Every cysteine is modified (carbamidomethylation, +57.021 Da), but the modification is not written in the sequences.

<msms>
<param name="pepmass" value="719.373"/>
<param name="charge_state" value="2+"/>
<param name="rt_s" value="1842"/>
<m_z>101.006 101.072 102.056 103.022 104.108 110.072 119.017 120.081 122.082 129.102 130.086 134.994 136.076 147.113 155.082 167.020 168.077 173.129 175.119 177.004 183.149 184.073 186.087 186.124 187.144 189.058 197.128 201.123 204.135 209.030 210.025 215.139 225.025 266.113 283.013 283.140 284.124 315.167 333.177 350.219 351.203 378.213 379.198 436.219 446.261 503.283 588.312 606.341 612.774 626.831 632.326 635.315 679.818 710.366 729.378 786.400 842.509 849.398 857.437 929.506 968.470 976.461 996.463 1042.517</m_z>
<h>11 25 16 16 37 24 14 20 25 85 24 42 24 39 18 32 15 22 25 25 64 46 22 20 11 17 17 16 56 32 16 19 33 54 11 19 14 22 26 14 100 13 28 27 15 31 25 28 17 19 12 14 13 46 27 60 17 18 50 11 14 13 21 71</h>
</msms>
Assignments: {"y1 +K": 147.113, "y2 +G": 204.135, "y3 +E": 333.177, "y4 +L": 446.261, "y5 +G": 503.283, "y6 +E": 632.326, "y7 +P": 729.378, "y8 +G": 786.400, "y9 +A": 857.437, "y11 +GQ": 1042.517, "y13^2 +PI": 626.831, "b2 +QG": 186.087, "b3 +P": 283.140, "y1-H2O": 129.102, "y1-NH3": 130.086, "y2-H2O": 186.124, "y3-H2O": 315.167, "y10-NH3": 968.470, "b2-H2O": 168.077, "b3-NH3": 266.113, "b4-H2O": 378.213, "b4-NH3": 379.198, "b5-NH3": 436.219, "b7-NH3": 635.315, "a1": 101.072, "p-H2O^2": 710.366, "internal GP": 155.082, "internal GPE": 284.124, "Imm-E": 102.056}
Proposed peptides:
1) QGPIGQAGPEGLEGK - 0.99
PTMs: none
Explained intensity: 50%
Bonds covered: 12 of 14
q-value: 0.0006
Observed mass: 1436.731 Da
Stretches of unproven order: Q1-G2, G5-Q6

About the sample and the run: The specimen is from Macrostomum lignano. Protease: trypsin. The instrument in this experiment was Q Exactive; ions were fragmented by HCD.